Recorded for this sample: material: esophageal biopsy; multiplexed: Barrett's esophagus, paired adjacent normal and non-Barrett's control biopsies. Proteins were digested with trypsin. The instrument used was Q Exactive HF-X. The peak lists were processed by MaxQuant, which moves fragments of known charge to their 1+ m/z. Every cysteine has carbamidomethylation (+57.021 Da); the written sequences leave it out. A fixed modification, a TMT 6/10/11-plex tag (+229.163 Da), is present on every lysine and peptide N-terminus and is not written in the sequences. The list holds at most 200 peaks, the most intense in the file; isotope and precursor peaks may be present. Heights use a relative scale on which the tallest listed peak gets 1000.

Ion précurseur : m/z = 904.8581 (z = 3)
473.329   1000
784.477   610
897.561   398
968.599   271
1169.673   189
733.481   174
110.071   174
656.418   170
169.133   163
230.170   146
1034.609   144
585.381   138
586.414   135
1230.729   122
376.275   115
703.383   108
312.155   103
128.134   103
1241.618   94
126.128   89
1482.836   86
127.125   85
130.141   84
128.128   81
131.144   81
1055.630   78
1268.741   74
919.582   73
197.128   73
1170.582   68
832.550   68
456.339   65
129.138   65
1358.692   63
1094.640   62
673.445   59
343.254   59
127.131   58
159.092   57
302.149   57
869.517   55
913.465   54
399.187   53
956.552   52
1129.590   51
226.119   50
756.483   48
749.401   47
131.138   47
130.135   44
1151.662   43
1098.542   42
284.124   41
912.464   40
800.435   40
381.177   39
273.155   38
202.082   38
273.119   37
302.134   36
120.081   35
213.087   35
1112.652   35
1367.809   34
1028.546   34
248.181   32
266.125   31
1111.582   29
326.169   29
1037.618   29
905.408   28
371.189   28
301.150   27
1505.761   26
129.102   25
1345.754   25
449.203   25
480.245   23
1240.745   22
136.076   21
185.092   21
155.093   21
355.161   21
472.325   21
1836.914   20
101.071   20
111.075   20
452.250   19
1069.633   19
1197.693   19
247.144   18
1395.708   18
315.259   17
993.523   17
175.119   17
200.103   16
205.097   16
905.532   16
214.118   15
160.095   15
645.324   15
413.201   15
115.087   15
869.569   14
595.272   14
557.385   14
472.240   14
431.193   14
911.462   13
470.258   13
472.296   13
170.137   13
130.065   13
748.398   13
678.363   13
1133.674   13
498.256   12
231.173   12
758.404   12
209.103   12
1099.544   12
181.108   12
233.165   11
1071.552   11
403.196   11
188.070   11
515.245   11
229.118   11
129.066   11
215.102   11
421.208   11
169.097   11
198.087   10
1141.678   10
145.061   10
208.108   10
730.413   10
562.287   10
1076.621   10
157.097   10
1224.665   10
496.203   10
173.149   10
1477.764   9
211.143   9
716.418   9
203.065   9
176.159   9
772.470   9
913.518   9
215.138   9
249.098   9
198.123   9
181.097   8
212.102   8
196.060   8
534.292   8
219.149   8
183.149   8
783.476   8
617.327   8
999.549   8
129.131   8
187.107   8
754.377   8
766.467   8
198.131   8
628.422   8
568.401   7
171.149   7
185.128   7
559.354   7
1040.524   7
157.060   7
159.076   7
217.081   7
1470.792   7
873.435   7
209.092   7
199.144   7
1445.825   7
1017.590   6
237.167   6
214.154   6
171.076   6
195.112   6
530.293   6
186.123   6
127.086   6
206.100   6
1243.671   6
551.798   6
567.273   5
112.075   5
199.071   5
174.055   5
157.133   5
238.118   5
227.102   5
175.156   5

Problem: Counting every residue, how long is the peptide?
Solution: 22 residues long.

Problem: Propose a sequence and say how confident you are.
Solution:
- LLEAQIASGGVVDPVN[Deamidated]SVFLPK, 99%

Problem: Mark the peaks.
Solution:
y1+: 376.275
y2+: 473.329
y2++: 237.167
y3+: 586.414
y4+: 733.481
y5+: 832.550
y6+: 919.582
y7+: 1034.609
y8+: 1133.674
y9+: 1230.729
y10+: 1345.754
b1+: 343.254
b2+: 456.339
b3+: 585.381
b4+: 656.418
b5+: 784.477
b6+: 897.561
b7+: 968.599
b8+: 1055.630
b9+: 1112.652
b10+: 1169.673
b11+: 1268.741
b12+: 1367.809
b13+: 1482.836
y3-H2O+: 568.401
y7-NH3+: 1017.590
b5-H2O+: 766.467
b8-H2O+: 1037.618
b9-H2O+: 1094.640
b10-H2O+: 1151.662
a1+: 315.259
a3+: 557.385
a4+: 628.422
a5+: 756.483
a6+: 869.569
a10+: 1141.678
a11+: 1240.745
internal GV-CO: 129.102
internal SG: 145.061
internal GV: 157.097
internal IA-CO: 157.133
internal AS: 159.076
internal SV-H2O: 169.097
internal PV-CO: 169.133
internal VV-CO: 171.149
internal LP-CO: 183.149
internal DP-CO: 185.092
internal IA: 185.128
internal SV: 187.107
internal PV: 197.128
internal VV: 199.144
internal AQ: 200.103
internal SGG: 202.082
internal N[Deamidated]S: 203.065
internal LP: 211.143
internal DP: 213.087
internal GGV: 214.118
internal VD: 215.102
internal VF-CO: 219.149
internal VF: 247.144
internal ASGG: 273.119
internal VN[Deamidated]S-H2O: 284.124
internal SGGV: 301.150
internal VN[Deamidated]S: 302.134
internal VDP: 312.155
internal PVN[Deamidated]S: 399.187
internal N[Deamidated]SVF: 449.203
internal PVN[Deamidated]SV: 498.256
internal PVN[Deamidated]SVF: 645.324
immonium Q: 101.071
immonium F: 120.081
tag ion: 230.170
tag reporter: 126.128
tag reporter: 127.125
tag reporter: 127.131
tag reporter: 128.128
tag reporter: 128.134
tag reporter: 129.131
tag reporter: 129.138
tag reporter: 130.135
tag reporter: 130.141
tag reporter: 131.138
tag reporter: 131.144
internal PV-CO M+1: 170.137
internal PV M+1: 198.131
tag ion M+1: 231.173